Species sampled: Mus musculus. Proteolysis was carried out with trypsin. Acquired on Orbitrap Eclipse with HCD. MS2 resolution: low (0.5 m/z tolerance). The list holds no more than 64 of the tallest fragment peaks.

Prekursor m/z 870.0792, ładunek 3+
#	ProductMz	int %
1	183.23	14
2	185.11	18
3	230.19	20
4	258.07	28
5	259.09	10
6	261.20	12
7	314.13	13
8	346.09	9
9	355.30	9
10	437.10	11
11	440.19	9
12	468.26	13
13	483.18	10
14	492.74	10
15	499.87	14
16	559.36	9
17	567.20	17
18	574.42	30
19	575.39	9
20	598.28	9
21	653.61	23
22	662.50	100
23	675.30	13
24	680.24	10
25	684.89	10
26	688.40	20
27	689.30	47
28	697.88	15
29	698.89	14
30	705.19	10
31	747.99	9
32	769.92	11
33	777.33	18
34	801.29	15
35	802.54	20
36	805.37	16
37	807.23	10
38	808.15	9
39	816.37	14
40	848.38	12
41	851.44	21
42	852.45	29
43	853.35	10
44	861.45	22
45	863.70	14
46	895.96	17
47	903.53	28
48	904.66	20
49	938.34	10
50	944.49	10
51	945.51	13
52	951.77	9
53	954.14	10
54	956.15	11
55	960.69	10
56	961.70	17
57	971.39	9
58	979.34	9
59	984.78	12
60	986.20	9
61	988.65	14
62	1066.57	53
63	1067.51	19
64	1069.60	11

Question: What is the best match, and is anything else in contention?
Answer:
- ALEEYLVC[Carbamidomethyl]HGIPC[Carbamidomethyl]YTLDGDNIR, 99%

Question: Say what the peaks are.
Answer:
662.50 → y11++
1066.57 → y9+
689.30 → y6+
574.42 → y5+
903.53 → y8+
802.54 → y7+
904.66 → y8+ isotope
1067.51 → y9+ isotope
185.11 → b2+
895.96 → y15++
945.51 → y16++
314.13 → b3+
960.69 → b16++
575.39 → y5+ isotope

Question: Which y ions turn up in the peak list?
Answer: y5, y6, y7, y8, y9, y11, y15 and y16.